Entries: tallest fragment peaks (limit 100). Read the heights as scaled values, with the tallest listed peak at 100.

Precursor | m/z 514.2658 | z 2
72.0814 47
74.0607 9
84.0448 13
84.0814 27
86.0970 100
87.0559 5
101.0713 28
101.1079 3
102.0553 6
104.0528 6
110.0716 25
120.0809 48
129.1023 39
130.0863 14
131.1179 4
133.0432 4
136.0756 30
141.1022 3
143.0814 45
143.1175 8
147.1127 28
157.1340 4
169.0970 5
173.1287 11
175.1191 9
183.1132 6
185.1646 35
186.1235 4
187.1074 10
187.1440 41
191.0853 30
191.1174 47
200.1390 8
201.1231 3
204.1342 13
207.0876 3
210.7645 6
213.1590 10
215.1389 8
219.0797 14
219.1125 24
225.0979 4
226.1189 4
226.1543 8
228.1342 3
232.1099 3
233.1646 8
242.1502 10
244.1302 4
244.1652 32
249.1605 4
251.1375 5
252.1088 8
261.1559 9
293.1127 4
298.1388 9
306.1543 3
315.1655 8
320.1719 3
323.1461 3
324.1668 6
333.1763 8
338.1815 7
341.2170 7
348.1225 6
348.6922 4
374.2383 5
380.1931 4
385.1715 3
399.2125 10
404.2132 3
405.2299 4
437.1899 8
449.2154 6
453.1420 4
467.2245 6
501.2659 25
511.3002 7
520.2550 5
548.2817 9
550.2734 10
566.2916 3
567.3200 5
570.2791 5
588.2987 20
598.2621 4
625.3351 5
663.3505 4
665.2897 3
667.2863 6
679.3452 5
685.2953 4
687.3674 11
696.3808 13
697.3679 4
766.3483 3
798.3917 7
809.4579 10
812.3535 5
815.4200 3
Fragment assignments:
m/z 147.1127: y1
m/z 244.1652: y2
m/z 567.3200: y5
m/z 809.4579: y7
m/z 405.2299: y7^2
m/z 219.0797: b2
m/z 348.1225: b3
m/z 598.2621: b5
m/z 685.2953: b6
m/z 129.1023: y1-H2O
m/z 130.0863: y1-NH3
m/z 226.1543: y2-H2O
m/z 667.2863: b6-H2O
m/z 766.3483: b7-H2O
m/z 191.0853: a2
m/z 306.1543: int(HSV-H2O)
m/z 320.1719: int(LHS-H2O)
m/z 324.1668: int(HSV)
m/z 338.1815: int(LHS)
m/z 380.1931: int(ELH)
m/z 467.2245: int(ELHS)
m/z 72.0814: imm V
m/z 84.0448: imm E-H2O
m/z 84.0814: imm K-NH3
m/z 86.0970: imm L/I
m/z 101.1079: imm K
m/z 102.0553: imm E
m/z 104.0528: imm M
m/z 110.0716: imm H
Match: SMELHSVPK 0.80
Observed mass: 1026.517 Da

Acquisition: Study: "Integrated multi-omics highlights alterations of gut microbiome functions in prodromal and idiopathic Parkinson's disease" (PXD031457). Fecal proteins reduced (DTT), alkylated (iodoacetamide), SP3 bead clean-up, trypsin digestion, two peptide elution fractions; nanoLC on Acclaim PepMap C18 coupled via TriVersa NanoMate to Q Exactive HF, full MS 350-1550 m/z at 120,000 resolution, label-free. The sample: organism: human gut metagenome; material: feces. For digestion, trypsin was used. Analysis was carried out on Q Exactive HF.